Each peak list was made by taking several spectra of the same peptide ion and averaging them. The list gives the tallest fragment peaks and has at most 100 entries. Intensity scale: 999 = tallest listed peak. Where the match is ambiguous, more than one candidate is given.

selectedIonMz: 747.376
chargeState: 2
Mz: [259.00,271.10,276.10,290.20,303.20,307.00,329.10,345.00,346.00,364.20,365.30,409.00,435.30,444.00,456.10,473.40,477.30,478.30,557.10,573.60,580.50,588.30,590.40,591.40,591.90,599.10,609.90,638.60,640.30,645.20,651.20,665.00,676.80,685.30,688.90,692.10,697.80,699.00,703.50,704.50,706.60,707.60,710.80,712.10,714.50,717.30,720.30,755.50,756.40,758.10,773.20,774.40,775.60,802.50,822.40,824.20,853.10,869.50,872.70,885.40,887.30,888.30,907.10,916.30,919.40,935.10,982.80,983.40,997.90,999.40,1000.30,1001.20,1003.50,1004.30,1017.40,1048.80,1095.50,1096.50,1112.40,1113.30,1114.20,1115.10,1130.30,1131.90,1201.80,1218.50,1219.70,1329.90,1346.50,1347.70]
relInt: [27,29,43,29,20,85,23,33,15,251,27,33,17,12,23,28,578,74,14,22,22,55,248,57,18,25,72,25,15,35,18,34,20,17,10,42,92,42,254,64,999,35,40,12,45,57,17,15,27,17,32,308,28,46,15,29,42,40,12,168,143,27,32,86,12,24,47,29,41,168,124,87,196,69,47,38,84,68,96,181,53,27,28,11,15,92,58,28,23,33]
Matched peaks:
307.00: y2 +C(+57.02)K
364.20: y3 +G
477.30: y4 +I
590.40: y5 +I
703.50: y6 +L
802.50: y7 +V
916.30: y8 +N
1003.50: y9 +S
1218.50: y11 +SQ
609.90: y11^2+
276.10: b2 +QM(+15.99)
1017.40: b9
290.20: y2-NH3
259.00: b2-NH3
345.00: b3-H2O
773.20: b7-H2O
774.40: b7-NH3
887.30: b8-NH3
999.40: b9-H2O
1112.40: b10-H2O
365.30: y3 isotope
478.30: y4 isotope
591.40: y5 isotope
704.50: y6 isotope
775.60: b7-NH3 isotope
888.30: b8-NH3 isotope
1000.30: b9-H2O isotope
1219.70: y11 isotope
Peptide: QM(+15.99)SQSNVLIIGC(+57.02)K (prob. 0.99)
Protein: Ubiquitin-activating enzyme E1 1 (ptr3, O94609); Taxon: Schizosaccharomyces pombe; Order taken from the database: Q1-M2, S3-Q4, C12-K13

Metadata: The sample derives from Schizosaccharomyces pombe. Tandem mass spectra were obtained by CID. MS2 resolution: low (0.5 m/z tolerance).